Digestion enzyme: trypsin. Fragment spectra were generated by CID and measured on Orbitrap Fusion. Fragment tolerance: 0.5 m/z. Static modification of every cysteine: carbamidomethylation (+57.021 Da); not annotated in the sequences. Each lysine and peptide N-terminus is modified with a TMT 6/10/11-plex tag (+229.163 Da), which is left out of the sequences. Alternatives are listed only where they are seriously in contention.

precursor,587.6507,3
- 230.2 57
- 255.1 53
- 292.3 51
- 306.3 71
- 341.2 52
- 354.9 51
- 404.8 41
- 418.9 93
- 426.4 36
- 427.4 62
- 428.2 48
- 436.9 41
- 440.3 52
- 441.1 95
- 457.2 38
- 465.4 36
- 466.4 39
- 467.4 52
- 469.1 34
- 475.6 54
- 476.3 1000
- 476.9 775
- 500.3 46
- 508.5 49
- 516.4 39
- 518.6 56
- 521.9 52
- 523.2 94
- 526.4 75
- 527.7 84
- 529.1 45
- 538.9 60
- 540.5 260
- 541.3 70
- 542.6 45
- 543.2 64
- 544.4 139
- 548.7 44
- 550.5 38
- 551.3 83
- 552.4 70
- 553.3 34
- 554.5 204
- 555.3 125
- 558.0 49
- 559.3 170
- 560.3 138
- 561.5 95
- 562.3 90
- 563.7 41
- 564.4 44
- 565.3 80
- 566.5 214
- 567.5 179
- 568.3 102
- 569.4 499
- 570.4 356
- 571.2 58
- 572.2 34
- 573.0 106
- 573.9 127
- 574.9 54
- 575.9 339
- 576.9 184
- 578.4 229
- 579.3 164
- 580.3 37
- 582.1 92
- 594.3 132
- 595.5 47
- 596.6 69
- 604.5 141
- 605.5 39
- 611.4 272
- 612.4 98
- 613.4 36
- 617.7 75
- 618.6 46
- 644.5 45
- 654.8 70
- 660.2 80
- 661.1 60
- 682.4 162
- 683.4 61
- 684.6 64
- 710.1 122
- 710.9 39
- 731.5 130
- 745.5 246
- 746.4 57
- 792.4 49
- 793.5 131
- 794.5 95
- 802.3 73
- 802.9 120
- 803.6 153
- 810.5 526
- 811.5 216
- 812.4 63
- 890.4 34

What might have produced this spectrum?
1. RGPAPQDQAGPGGAPR: 99%

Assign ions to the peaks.
ion	m/z
b6++	418.9
b2-NH3+	426.4
b7++	476.3
b8++ or b3+	540.5
y6+	554.5
y12++ or b9++	575.9
y7-NH3+ or b4-NH3+	594.3
b10++	604.5
y7+ or b4+	611.4
y14++	660.2
y8+	682.4
y8+ isotope	683.4
b13++	710.1
b14++	745.5
y9+	810.5
y9+ isotope	811.5

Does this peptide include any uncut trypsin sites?
It contains 1, located after R1.

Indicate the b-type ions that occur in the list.
b6, b7, b10, b13 and b14.

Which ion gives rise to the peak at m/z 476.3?
That's b7++ at m/z 476.3, in other words the first 7 residues (RGPAPQD), charge 2+.

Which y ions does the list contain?
y6, y8, y9 and y14.